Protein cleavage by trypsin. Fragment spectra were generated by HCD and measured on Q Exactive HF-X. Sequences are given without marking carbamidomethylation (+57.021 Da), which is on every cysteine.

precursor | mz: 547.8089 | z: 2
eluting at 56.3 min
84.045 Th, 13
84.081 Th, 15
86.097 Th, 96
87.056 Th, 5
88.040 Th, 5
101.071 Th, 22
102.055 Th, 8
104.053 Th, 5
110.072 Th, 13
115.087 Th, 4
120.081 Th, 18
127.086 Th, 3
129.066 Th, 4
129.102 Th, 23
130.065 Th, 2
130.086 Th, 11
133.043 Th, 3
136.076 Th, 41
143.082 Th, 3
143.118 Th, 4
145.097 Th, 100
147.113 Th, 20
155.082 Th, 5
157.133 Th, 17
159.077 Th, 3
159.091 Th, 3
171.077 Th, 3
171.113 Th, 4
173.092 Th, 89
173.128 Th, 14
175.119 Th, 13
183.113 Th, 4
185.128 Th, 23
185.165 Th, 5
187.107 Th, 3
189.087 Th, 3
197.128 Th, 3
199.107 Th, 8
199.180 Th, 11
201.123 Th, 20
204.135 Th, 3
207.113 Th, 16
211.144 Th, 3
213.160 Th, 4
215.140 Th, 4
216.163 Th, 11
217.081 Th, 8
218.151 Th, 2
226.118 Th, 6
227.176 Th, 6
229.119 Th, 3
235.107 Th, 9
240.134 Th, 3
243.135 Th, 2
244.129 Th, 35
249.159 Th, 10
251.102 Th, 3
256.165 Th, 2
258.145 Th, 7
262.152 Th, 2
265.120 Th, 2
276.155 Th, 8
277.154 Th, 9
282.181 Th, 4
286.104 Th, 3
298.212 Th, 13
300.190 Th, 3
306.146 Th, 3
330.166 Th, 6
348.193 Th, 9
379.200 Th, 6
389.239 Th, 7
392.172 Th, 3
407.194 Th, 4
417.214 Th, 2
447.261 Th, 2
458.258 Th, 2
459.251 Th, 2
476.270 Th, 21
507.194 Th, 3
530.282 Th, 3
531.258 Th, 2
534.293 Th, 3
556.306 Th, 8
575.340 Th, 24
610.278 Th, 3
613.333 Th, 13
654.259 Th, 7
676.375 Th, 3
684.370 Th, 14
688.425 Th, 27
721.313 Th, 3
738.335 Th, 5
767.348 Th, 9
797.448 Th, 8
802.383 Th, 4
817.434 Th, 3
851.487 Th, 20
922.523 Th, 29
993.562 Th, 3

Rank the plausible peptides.
TAAYIVSLEK (very high)

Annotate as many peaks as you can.
imm. E-H2O 84.045; imm. K-NH3 84.081; imm. L/I 86.097; imm. E 102.055; internal-AA-CO 115.087; y1-H2O 129.102; y1-NH3 130.086; imm. Y 136.076; internal-AA 143.082; a2 145.097; y1 147.113; b2-H2O 155.082; b2 173.092; internal-SL-CO 173.128; internal-SL-H2O 183.113; internal-IV-CO 185.165; internal-VS 187.107; internal-SL 201.123; internal-AY-CO 207.113; internal-IV 213.160; internal-LE-CO 215.140; b3-H2O 226.118; internal-AY 235.107; internal-LE 243.135; b3 244.129; internal-YI-CO 249.159; y2-H2O 258.145; y2 276.155; internal-YI 277.154; internal-IVS-H2O 282.181; internal-IVS 300.190; internal-AAY 306.146; internal-SLE 330.166; internal-AYI 348.193; a4 379.200; y3 389.239; b4 407.194; internal-AYIV 447.261; y4-H2O 458.258; y4 476.270; y5 575.340; y6 688.425; y7 851.487; y8 922.523; y9 993.562

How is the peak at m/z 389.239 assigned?
m/z 389.239 corresponds to y3, i.e. the last 3 residues (LEK), charge 1+.

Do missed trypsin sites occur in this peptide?
No.

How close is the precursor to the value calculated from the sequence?
Calc. m/z 547.8082, error +1.2 ppm.